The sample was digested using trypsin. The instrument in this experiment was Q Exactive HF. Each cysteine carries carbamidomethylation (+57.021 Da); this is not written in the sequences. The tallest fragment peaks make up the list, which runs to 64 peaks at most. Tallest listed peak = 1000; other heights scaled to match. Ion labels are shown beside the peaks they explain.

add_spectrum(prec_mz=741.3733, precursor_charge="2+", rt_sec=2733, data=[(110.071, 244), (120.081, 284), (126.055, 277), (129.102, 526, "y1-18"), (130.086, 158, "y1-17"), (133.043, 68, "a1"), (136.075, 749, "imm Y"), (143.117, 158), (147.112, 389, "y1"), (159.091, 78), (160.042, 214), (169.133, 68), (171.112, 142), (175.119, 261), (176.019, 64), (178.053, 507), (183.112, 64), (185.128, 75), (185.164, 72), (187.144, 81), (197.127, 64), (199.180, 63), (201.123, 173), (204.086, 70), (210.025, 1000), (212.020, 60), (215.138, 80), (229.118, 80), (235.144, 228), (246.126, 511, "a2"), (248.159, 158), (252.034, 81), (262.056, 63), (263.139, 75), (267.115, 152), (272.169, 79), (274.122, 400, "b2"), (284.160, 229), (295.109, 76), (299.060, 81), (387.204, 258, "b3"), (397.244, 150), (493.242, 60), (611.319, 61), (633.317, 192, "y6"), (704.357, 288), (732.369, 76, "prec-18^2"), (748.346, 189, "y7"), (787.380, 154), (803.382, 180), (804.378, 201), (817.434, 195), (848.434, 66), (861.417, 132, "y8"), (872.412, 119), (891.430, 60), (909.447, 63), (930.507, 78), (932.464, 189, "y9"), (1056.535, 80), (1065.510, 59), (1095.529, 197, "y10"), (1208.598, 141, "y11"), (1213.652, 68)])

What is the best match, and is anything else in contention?
1. CLLYAIN(deam)GGKDEK, firm, 99%

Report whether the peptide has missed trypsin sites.
It contains 1, located after K10.

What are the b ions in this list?
b2 and b3.

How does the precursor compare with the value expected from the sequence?
The calculated m/z comes out at 741.3689, for an error of +6.0 ppm.